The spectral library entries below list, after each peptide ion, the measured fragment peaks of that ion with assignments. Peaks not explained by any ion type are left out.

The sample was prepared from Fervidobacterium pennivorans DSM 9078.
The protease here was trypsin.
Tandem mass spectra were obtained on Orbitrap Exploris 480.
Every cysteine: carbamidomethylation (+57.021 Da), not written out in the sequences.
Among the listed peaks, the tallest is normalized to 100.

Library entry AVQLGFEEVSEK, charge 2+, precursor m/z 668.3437
> (120.081 53) = F immonium
> (129.102 100) = y1-H2O
> (130.086 13) = y1-NH3
> (143.118 51) = a2
> (147.113 32) = y1
> (171.113 30) = b2
> (299.172 40) = b3
> (363.187 24) = y3
> (462.258 11) = y4
> (574.286 17) = y10-H2O++
> (591.299 12) = y5
> (720.341 16) = y6
> (867.410 15) = y7
> (924.431 65) = y8
> (1037.515 33) = y9
> (1148.547 12) = y10-NH3
Chance of being right: 99%